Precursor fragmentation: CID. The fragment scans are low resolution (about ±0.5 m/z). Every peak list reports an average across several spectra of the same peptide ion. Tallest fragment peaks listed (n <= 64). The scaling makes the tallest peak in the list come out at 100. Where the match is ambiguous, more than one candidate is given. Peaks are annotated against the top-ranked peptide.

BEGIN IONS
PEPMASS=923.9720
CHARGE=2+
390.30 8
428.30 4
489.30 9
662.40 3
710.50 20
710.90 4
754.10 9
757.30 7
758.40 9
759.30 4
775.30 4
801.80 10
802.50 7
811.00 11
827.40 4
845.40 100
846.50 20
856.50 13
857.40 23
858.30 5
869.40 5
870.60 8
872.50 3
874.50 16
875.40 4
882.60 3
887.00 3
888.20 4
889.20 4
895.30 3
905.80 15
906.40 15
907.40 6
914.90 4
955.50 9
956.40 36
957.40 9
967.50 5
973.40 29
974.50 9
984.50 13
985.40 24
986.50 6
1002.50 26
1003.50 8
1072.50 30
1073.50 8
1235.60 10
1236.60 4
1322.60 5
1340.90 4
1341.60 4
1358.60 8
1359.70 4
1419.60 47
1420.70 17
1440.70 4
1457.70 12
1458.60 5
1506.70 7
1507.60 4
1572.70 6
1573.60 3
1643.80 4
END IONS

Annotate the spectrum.
y4 (390.30) | b4 (428.30) | y5 (489.30) | y13++ (710.50) | y14++ (754.10) | b7-H2O (757.30) | b7-NH3 (758.40) | b7-NH3 13C (759.30) | b7 (775.30) | y15++ (811.00) | y8-H2O (827.40) | y8 (845.40) | y8 13C (846.50) | b8-H2O (856.50) | b8-NH3 (857.40) | b8-NH3 13C (858.30) | b8 (874.50) | b8 13C (875.40) | parent-H2O++ (914.90) | y9-H2O (955.50) | y9-NH3 (956.40) | y9-NH3 13C (957.40) | y9 (973.40) | y9 13C (974.50) | b9-H2O (984.50) | b9-NH3 (985.40) | b9-NH3 13C (986.50) | b9 (1002.50) | b9 13C (1003.50) | y10 (1072.50) | y10 13C (1073.50) | y11 (1235.60) | y11 13C (1236.60) | y12 (1322.60) | b12-NH3 (1341.60) | b12 (1358.60) | b12 13C (1359.70) | y13 (1419.60) | y13 13C (1420.70) | b13-NH3 (1440.70) | b13 (1457.70) | b13 13C (1458.60) | y14 (1506.70) | y14 13C (1507.60) | b14 (1572.70) | b14 13C (1573.60) | b15 (1643.80)

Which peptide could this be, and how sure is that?
1. ILNSPSYVQPC[Carbamidomethyl]VVDAGK | 99%

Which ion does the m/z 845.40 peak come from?
m/z 845.40, ion y8, the last 8 residues (PCVVDAGK), charge 1+.

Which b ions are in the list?
b4, b7, b8, b9, b12, b13, b14 and b15.